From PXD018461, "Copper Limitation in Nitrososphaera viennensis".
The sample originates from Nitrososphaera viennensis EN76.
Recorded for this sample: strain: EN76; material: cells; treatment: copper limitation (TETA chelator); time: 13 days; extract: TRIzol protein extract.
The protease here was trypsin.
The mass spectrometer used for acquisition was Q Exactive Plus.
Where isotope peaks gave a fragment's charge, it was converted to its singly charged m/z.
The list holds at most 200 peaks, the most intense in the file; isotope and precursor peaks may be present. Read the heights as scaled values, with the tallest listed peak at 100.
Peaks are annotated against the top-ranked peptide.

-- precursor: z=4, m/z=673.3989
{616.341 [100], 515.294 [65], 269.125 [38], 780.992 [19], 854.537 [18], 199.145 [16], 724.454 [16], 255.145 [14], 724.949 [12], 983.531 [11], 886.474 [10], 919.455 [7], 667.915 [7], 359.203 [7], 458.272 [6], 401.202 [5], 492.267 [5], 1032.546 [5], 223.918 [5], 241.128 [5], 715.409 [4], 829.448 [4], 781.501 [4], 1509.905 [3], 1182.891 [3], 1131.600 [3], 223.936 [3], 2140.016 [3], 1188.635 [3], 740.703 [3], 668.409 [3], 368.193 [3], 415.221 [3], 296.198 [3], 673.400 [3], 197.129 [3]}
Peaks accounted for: y3 at 359.203 | y4 at 458.272 | y5 at 515.294 | y6 at 616.341 | y7 at 715.409 | y8 at 829.448 | y9 at 886.474 | y10 at 983.531 | y10²⁺ at 492.267 | b2 at 199.145 | b4 at 401.202 | b13²⁺ at 667.915 | b14²⁺ at 724.454 | b15²⁺ at 780.992 | b16²⁺ at 854.537 | y2-NH3 at 255.145 | p⁴⁺ at 673.400 | int(PV) at 197.129 | int(PGN) at 269.125 | int(PGNV) at 368.193 | int(VSDI) at 415.221 | b14²⁺ 13C at 724.949 | b15²⁺ 13C at 781.501
Rank 1: VVSDIKGAVRIPVILFPGNVTGVSPR (99%)
Mods: none; Elemental formula: C123H208N34O33; Cleavages seen: 13 of 25; From protein: Geranylgeranylglyceryl phosphate synthase (NVIE_020530, A0A060HLD8); Protein positions: 69-94; Measured neutral mass: 2689.566 Da; Order taken from the database: S3-D4, I5-V13, S24-R26